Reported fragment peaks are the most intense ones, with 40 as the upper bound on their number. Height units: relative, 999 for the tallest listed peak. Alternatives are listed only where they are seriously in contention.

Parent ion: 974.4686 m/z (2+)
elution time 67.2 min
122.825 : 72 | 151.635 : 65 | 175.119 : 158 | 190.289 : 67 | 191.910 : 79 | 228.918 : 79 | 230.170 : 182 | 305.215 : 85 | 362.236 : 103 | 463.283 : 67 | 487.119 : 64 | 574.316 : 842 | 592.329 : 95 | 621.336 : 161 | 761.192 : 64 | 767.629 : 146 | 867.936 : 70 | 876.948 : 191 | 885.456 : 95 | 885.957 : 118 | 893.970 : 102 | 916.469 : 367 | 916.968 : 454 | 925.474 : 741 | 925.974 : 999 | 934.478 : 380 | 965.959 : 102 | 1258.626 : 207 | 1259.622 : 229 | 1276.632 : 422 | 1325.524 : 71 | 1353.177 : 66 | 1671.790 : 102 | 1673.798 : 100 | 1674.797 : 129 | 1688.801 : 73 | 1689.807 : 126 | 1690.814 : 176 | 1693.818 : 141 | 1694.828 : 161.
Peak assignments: 175.12 -> y1, 305.22 -> cleaved tag, 362.24 -> b1, 463.28 -> a2, 574.32 -> b3-H3PO4, 925.47 -> parent-H3PO4(2+), 925.97 -> parent-H3PO4(2+) iso1, 965.96 -> parent-NH3(2+), 1258.63 -> y12-H2O, 1259.62 -> y12-NH3, 1276.63 -> y12
Rank 1: [TMTpro]-GET[Phospho]PVNSTM[Oxidation]SIGQAR - tentative

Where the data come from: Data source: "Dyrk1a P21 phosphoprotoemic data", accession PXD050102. This one is from Mus musculus. Conditions of this sample: material: whole brain; time: postnatal day 21; extract: phosphopeptide immunoaffinity enrichment. Digestion: trypsin. Spectra were acquired by HCD fragmentation; the instrument was Orbitrap Fusion.